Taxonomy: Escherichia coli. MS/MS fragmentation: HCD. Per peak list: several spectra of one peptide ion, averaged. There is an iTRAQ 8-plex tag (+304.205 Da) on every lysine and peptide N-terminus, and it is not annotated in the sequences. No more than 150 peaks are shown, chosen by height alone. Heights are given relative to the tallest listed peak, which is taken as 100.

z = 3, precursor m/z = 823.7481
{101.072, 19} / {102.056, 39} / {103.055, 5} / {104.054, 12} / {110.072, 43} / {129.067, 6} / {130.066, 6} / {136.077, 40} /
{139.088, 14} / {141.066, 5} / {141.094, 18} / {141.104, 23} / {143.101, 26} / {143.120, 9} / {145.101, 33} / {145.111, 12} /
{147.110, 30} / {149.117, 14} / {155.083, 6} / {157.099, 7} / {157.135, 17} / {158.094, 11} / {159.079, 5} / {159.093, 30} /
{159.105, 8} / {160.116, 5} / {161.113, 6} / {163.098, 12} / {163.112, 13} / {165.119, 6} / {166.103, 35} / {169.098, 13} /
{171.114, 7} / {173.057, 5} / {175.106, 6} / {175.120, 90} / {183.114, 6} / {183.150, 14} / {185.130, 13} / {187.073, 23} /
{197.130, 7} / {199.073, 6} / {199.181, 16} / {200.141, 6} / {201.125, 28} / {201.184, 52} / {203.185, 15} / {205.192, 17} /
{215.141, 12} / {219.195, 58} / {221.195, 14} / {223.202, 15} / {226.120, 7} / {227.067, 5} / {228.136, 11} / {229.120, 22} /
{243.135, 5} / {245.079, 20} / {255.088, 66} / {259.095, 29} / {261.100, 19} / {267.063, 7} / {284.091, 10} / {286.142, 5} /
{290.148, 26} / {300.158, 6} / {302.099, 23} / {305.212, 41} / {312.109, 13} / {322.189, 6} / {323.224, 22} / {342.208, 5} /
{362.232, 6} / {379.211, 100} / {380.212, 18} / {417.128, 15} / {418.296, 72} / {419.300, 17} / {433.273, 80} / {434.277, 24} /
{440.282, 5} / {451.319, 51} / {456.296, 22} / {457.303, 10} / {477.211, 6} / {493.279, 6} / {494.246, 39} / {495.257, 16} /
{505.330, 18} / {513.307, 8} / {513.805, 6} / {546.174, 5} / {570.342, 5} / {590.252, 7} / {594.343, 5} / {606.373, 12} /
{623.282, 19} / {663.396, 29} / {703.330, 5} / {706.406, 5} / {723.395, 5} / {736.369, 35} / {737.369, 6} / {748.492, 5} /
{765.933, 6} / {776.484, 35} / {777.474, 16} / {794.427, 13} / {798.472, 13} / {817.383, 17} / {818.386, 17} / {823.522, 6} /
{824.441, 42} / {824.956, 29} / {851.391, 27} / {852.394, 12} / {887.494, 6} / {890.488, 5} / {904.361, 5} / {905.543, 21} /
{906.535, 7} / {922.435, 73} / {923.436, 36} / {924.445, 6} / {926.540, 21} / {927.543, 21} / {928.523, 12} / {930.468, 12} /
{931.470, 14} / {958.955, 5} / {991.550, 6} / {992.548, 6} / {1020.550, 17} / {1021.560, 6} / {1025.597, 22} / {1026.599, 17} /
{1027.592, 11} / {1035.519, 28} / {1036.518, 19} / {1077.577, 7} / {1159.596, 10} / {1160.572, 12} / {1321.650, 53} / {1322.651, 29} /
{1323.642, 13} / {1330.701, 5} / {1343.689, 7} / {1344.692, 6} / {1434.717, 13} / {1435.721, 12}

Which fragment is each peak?
102.056 (immonium E); 158.094 (y1-17); 175.120 (y1); 284.091 (int(EDG-18)); 300.158 (int(GIE)); 302.099 (int(EDG)); 305.212 (whole tag); 322.189 (y2); 342.208 (int(DLI)); 379.211 (y3); 380.212 (y3+i); 417.128 (int(DGED)); 418.296 (b1); 419.300 (b1+i); 477.211 (y4-17); 494.246 (y4); 495.257 (y4+i); 505.330 (b2); 606.373 (b3); 623.282 (y5); 663.396 (b4); 736.369 (y6); 737.369 (y6+i); 748.492 (a5); 776.484 (b5); 777.474 (b5+i); 851.391 (y7); 852.394 (y7+i); 905.543 (b6); 906.535 (b6+i); 922.435 (y8); 923.436 (y8+i); 924.445 (y8+2i); 992.548 (a7); 1020.550 (b7); 1021.560 (b7+i); 1035.519 (y9); 1036.518 (y9+i); 1077.577 (b8); 1321.650 (b10); 1322.651 (b10+i); 1323.642 (b10+2i); 1434.717 (b11); 1435.721 (b11+i)

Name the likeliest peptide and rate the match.
ISTGIEDGEDLIADLEN(deam)GFR
ID confidence: 0.99

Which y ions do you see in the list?
y1, y2, y3, y4, y5, y6, y7, y8 and y9.

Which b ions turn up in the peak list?
b1, b2, b3, b4, b5, b6, b7, b8, b10 and b11.